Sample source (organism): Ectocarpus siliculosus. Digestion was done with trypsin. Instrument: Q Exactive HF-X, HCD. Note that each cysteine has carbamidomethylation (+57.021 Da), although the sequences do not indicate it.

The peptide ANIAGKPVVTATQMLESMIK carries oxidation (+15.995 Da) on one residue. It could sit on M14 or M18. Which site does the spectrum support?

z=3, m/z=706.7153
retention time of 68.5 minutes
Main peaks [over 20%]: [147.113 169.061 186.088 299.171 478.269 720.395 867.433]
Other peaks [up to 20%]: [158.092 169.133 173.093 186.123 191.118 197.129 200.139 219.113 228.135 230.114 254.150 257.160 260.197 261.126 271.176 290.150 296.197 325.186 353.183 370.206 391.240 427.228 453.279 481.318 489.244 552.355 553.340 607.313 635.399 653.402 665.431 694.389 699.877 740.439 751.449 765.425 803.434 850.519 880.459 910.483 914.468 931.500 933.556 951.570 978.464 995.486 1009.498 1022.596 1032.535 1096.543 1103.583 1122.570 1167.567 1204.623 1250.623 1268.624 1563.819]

The peptide is ANIAGKPVVTATQM(+15.99)LESMIK, with the modification on M14. Ion evidence (y4 at 478.269, y5 at 607.313 and y6 at 720.395) fits M14, not M18.

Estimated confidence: 99%
Peaks accounted for: 147.113 -> y1 | 260.197 -> y2 | 391.240 -> y3 | 478.269 -> y4 | 607.313 -> y5 | 720.395 -> y6 | 867.433 -> y7 | 995.486 -> y8 | 1096.543 -> y9 | 1167.567 -> y10 | 1268.624 -> y11 | 1563.819 -> y14 | 910.483 -> y17 2+ | 186.088 -> b2 | 299.171 -> b3 | 370.206 -> b4 | 427.228 -> b5 | 751.449 -> b8 | 850.519 -> b9 | 951.570 -> b10 | 1022.596 -> b11 | 699.877 -> b14 2+ | 803.434 -> y7-CH4SO | 978.464 -> y8-NH3 | 489.244 -> y8-H2O 2+ | 1032.535 -> y9-CH4SO | 1103.583 -> y10-CH4SO | 1204.623 -> y11-CH4SO | 1250.623 -> y11-H2O | 169.061 -> b2-NH3 | 353.183 -> b4-NH3 | 933.556 -> b10-H2O | 158.092 -> a2 | 271.176 -> a3 | 169.133 -> internal-PV-CO | 173.093 -> internal-TA | 186.123 -> internal-GK | 197.129 -> internal-PV | 200.139 -> internal-NI-CO | 228.135 -> internal-NI | 230.114 -> internal-TQ | 257.160 -> internal-AGK | 261.126 -> internal-M(+15.99)L | 296.197 -> internal-PVV
Further peaks fit a co-eluting peptide: FAALEDAGVYISR, charge 2, m/z 706.36; its peaks: 219.113 -> b2 | 290.150 -> b3 | 694.389 -> y6 | 765.425 -> y7 | 880.459 -> y8 | 1009.498 -> y9